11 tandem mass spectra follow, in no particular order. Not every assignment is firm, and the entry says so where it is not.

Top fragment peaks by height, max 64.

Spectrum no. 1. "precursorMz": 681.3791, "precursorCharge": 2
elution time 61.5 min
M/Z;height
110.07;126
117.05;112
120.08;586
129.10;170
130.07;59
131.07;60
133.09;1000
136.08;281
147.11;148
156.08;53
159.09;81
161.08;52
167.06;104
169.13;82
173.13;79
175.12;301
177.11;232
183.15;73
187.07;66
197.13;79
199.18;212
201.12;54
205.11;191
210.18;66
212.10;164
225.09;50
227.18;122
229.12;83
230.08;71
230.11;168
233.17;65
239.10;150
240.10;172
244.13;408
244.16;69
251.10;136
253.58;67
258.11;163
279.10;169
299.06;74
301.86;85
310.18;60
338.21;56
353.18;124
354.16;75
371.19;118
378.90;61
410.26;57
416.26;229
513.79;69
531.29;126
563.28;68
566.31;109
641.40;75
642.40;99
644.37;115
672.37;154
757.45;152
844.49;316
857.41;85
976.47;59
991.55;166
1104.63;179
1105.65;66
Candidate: QELFSLIDGLAR, secure
Fragment annotation: 175.12 [y1], 416.26 [y4], 531.29 [y5], 644.37 [y6], 757.45 [y7], 844.49 [y8], 991.55 [y9], 1104.63 [y10], 258.11 [b2], 371.19 [b3], 240.10 [b2-H2O], 353.18 [b3-H2O], 354.16 [b3-NH3], 230.11 [a2], 672.37 [prec-H2O 2+], 120.08 [Imm-F]

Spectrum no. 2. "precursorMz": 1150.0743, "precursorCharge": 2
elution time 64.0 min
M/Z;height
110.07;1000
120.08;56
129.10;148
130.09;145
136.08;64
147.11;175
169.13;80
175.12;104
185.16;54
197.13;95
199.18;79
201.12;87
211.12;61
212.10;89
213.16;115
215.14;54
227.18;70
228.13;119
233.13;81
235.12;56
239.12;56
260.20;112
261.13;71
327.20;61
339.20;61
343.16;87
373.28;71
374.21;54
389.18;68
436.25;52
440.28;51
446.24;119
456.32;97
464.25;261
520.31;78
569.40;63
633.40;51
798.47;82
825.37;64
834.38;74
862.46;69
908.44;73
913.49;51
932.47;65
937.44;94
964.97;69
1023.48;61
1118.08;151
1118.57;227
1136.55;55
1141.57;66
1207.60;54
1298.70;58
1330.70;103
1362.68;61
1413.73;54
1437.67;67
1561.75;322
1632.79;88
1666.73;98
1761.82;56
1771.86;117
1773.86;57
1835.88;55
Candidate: unidentified

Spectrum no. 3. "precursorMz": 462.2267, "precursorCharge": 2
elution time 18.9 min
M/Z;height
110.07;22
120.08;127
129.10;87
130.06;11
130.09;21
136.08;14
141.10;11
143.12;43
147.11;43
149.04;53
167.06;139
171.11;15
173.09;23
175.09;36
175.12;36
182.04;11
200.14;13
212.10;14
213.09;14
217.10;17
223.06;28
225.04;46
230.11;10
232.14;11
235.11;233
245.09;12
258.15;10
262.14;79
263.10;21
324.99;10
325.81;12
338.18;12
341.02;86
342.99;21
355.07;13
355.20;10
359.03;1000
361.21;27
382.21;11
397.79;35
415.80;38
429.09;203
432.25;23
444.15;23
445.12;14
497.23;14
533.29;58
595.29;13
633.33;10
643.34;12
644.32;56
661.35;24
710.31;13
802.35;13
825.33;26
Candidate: DFQTAVDK, secure
Fragment annotation: 147.11 [y1], 262.14 [y2], 361.21 [y3], 432.25 [y4], 533.29 [y5], 661.35 [y6], 263.10 [b2], 129.10 [y1-H2O], 130.09 [y1-NH3], 643.34 [y6-H2O], 644.32 [y6-NH3], 245.09 [b2-H2O], 235.11 [a2], 120.08 [Imm-F]

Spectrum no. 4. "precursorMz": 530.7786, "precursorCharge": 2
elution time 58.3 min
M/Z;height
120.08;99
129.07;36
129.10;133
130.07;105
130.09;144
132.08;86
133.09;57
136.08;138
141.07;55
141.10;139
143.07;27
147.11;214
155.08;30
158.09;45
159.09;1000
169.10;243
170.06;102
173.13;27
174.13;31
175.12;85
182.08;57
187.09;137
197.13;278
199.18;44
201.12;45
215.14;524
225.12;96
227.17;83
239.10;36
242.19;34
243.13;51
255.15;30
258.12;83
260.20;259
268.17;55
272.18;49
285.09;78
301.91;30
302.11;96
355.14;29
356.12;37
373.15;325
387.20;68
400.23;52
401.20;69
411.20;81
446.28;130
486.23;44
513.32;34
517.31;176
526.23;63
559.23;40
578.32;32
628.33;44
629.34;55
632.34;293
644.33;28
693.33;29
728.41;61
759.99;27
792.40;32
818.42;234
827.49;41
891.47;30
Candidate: ELWDAWLK, secure
Fragment annotation: 147.11 [y1], 260.20 [y2], 446.28 [y3], 517.31 [y4], 632.34 [y5], 818.42 [y6], 243.13 [b2], 129.10 [y1-H2O], 130.09 [y1-NH3], 242.19 [y2-H2O], 401.20 [y6-NH3 2+], 225.12 [b2-H2O], 411.20 [b3-H2O], 526.23 [b4-H2O], 215.14 [a2], 258.12 [int. AW], 302.11 [int. WD], 373.15 [int. WDA], 486.23 [int. LWDA], 559.23 [int. WDAW], 159.09 [Imm-W]

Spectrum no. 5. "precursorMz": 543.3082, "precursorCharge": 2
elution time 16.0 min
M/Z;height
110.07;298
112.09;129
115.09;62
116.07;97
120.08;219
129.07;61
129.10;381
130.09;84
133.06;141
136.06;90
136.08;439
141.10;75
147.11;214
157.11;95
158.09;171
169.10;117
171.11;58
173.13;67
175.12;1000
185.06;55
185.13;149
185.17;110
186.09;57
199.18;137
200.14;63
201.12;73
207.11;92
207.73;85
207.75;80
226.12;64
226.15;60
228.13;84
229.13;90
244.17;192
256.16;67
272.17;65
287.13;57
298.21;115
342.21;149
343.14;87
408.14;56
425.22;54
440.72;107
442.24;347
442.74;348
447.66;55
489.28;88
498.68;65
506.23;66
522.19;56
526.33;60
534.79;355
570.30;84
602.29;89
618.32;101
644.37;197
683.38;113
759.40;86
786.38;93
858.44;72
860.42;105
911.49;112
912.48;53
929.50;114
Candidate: RAVDQLVER, probable
Fragment annotation: 175.12 [y1], 644.37 [y5], 759.40 [y6], 929.50 [y8], 442.24 [b4], 570.30 [b5], 683.38 [b6], 911.49 [b8], 157.11 [y1-H2O], 158.09 [y1-NH3], 287.13 [y2-NH3], 912.48 [y8-NH3], 425.22 [b4-NH3], 534.79 [prec-NH3 2+], 112.09 [Imm-R-NH3]

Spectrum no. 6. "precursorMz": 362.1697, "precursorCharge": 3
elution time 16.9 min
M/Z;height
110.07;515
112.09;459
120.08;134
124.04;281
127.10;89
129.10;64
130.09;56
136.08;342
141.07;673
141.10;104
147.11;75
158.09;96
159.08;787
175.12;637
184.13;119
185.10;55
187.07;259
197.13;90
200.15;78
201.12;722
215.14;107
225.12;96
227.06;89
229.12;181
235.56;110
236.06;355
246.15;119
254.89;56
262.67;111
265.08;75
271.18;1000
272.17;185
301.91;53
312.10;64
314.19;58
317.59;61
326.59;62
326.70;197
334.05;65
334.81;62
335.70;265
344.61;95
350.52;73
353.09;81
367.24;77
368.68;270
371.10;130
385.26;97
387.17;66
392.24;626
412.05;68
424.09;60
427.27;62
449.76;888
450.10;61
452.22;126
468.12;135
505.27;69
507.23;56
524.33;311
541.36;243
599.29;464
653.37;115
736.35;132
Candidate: AGGYHFNYR, probable
Fragment annotation: 175.12 [y1], 452.22 [y3], 599.29 [y4], 736.35 [y5], 368.68 [y5 2+], 507.23 [y8 2+], 158.09 [a3], 110.07 [Imm-H], 112.09 [Imm-R-NH3], 120.08 [Imm-F], 136.08 [Imm-Y]

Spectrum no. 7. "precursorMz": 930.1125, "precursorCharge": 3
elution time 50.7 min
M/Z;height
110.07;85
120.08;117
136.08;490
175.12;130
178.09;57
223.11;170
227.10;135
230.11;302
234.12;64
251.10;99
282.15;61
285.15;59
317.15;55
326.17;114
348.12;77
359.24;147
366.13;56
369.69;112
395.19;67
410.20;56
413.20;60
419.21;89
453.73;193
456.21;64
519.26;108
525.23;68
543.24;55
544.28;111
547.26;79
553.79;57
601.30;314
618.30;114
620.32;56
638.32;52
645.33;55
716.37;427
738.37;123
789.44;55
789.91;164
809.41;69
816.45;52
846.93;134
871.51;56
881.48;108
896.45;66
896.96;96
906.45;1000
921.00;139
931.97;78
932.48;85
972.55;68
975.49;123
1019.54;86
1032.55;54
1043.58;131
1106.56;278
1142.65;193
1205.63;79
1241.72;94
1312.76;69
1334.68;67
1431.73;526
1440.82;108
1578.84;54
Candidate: no reliable match

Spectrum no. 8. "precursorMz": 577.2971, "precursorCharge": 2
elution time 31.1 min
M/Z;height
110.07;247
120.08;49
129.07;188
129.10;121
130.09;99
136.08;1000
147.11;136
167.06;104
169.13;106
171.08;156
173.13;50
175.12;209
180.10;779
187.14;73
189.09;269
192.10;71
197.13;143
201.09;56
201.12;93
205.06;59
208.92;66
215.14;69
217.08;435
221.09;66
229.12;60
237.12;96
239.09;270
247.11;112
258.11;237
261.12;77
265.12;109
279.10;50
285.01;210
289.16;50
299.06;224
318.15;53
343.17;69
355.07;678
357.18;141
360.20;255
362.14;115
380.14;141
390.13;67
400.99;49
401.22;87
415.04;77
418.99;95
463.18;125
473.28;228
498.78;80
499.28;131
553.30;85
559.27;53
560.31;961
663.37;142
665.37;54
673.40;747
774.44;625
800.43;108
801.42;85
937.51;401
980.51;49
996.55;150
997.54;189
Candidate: no reliable match

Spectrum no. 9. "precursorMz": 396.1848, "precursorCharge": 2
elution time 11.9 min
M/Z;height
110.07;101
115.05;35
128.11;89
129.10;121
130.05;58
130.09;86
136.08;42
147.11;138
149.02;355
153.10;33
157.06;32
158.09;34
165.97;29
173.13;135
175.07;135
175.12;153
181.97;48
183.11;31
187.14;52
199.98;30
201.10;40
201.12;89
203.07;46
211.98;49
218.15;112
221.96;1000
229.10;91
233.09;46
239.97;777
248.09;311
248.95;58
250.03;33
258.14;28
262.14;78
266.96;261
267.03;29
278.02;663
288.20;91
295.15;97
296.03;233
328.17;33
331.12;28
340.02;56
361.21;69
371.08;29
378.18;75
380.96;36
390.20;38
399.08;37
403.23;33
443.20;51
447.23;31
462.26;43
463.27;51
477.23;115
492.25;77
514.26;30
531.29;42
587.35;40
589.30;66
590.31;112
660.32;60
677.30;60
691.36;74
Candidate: DSPMVDK, favoured
Fragment annotation: 147.11 [y1], 262.14 [y2], 361.21 [y3], 492.25 [y4], 589.30 [y5], 295.15 [y5 2+], 203.07 [b2], 129.10 [y1-H2O], 130.09 [y1-NH3], 175.07 [a2]

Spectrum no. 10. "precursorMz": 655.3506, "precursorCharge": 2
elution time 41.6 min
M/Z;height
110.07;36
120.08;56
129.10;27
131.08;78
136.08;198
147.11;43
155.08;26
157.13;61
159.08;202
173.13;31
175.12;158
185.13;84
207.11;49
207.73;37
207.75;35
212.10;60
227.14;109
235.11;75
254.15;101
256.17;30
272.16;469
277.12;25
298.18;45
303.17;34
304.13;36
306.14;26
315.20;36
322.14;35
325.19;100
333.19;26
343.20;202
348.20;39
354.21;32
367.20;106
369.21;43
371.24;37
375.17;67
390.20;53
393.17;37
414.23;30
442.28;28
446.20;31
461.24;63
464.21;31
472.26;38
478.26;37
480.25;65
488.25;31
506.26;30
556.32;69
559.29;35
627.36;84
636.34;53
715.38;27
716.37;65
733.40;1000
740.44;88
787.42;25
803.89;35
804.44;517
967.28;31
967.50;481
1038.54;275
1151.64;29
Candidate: none found

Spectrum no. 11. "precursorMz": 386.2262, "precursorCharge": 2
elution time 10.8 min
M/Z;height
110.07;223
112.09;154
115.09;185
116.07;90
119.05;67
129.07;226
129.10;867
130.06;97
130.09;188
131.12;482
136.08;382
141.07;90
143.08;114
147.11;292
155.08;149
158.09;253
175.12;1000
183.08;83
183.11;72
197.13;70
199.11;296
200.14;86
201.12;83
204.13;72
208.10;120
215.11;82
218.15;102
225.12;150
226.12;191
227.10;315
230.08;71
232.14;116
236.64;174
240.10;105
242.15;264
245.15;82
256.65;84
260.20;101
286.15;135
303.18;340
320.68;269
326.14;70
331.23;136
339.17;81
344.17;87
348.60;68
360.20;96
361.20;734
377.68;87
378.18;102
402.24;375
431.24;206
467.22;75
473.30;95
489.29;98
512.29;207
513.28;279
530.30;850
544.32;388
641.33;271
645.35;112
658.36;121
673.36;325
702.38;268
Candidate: LQQVAGR, secure
Fragment annotation: 175.12 [y1], 232.14 [y2], 303.18 [y3], 402.24 [y4], 530.30 [y5], 658.36 [y6], 242.15 [b2], 158.09 [y1-NH3], 215.11 [y2-NH3], 286.15 [y3-NH3], 513.28 [y5-NH3], 641.33 [y6-NH3], 225.12 [b2-NH3], 112.09 [Imm-R-NH3]

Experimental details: Proteins were subjected to digestion with trypsin. Spectra were acquired by HCD fragmentation; the instrument was Q Exactive.